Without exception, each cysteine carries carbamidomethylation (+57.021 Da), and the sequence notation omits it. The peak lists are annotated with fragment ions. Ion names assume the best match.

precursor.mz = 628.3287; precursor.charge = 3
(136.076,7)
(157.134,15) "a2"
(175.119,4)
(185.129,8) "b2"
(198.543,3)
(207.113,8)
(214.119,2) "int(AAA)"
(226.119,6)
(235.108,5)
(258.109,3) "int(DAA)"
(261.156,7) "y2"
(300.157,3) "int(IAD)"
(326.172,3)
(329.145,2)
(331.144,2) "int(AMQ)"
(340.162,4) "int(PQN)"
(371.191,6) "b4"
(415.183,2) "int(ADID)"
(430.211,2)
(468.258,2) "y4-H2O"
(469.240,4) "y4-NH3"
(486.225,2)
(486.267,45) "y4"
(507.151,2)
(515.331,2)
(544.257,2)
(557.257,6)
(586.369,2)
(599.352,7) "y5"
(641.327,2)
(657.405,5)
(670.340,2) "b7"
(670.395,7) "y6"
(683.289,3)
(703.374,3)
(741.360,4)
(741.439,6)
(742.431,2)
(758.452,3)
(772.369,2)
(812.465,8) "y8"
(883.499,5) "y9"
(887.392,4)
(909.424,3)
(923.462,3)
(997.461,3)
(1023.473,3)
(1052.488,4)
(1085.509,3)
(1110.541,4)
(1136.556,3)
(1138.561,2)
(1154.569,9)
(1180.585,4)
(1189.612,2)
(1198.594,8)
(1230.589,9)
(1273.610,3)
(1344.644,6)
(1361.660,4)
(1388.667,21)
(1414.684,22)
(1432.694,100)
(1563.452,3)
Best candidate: AIADIDAAMQAAAALPQNK, 99%
Chemical formula: C80H135N23O27S
Calculated monoisotopic mass: 1881.9618 Da
Intensity explained: 30%
Cleavages seen: 9 of 18

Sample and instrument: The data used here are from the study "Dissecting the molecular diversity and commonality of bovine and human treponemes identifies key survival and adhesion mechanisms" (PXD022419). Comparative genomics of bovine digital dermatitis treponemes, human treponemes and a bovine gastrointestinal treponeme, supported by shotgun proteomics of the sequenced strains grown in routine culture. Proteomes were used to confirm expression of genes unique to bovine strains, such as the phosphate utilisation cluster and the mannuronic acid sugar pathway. Experimental condition: organism: Treponema phagedenis; material: cell pellet. Digested with trypsin. Tandem mass spectra were obtained on Q Exactive.